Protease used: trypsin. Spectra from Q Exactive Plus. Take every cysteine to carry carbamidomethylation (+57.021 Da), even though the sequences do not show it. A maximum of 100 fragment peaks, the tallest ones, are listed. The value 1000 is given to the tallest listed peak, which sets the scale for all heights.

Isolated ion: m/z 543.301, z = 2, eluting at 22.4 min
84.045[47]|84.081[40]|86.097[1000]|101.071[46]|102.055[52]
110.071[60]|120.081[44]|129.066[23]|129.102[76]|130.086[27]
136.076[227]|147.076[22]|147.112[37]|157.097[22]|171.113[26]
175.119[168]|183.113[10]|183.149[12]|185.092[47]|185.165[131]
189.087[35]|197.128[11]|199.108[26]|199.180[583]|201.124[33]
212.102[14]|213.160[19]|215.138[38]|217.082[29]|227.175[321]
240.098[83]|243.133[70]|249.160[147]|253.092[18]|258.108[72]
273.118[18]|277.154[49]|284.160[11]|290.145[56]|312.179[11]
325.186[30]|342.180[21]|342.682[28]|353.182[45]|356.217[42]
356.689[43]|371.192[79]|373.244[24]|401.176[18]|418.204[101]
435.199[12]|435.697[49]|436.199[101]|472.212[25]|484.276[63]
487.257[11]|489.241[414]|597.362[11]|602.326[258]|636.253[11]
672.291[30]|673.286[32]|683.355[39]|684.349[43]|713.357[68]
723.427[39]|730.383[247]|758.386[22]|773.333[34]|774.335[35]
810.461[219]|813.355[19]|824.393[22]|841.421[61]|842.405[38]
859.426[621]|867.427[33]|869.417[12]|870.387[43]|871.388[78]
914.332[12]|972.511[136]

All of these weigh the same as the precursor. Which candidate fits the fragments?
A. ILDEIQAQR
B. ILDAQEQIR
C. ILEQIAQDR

Choice C, ILEQIAQDR. b and y ions with a match: 4 for A, 4 for B and 12 for C.

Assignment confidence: 0.99
Marked peaks:
m/z 84.045: imm(E-H2O)
m/z 86.097: imm(L/I)
m/z 101.071: imm(Q)
m/z 102.055: imm(E)
m/z 175.119: y1
m/z 199.180: a2
m/z 215.138: internal LE-CO
m/z 227.175: b2
m/z 240.098: internal EQ-H2O
m/z 243.133: internal LE
m/z 258.108: internal EQ
m/z 273.118: y2-NH3
m/z 290.145: y2
m/z 353.182: internal LEQ-H2O
m/z 356.217: b3
m/z 356.689: y6-H2O++
m/z 371.192: internal LEQ
m/z 401.176: y3-NH3
m/z 418.204: y3
m/z 472.212: y4-NH3
m/z 484.276: b4
m/z 489.241: y4
m/z 597.362: b5
m/z 602.326: y5
m/z 713.357: y6-NH3
m/z 730.383: y6
m/z 841.421: y7-H2O
m/z 842.405: y7-NH3
m/z 859.426: y7
m/z 972.511: y8